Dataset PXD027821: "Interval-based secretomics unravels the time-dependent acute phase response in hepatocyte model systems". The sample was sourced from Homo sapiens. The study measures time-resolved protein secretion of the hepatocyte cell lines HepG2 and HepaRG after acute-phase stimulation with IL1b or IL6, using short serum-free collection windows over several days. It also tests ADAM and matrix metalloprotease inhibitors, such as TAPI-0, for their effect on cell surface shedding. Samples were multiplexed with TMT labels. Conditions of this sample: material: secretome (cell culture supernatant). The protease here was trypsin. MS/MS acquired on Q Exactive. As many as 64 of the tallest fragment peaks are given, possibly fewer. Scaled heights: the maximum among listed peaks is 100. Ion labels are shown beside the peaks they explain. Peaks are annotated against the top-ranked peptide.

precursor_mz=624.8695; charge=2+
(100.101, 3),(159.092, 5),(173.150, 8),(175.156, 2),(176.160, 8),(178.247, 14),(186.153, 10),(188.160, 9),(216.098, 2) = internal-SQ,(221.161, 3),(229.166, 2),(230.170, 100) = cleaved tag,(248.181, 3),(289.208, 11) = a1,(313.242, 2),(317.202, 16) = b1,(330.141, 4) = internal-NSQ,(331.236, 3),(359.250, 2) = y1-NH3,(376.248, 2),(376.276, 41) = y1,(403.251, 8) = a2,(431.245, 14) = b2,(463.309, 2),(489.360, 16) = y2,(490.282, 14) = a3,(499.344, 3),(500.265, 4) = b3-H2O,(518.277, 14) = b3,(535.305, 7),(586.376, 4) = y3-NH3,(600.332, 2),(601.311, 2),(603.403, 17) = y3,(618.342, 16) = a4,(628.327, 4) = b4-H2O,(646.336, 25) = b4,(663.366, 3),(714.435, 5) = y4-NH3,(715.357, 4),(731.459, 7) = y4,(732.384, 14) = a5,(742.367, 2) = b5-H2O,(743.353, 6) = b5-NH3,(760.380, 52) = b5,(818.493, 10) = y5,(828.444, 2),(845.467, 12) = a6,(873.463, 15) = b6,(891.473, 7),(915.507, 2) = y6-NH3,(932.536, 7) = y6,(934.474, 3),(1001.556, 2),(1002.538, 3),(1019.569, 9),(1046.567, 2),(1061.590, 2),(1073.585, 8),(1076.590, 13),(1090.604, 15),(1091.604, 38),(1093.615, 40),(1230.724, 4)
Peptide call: (tmt)-SNSQNIK(tmt), 99%
Mods: a TMT 6/10/11-plex tag on the N-terminus and a TMT 6/10/11-plex tag on K7; Formula: C47[13C]8H95N13[15N]2O17; Matched intensity: 64%; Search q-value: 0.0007; Source protein: Dedicator of cytokinesis protein 5 (DOCK5, Q9H7D0); Protein positions: 645-651; Protein's organism: Homo sapiens; Order taken from the database: none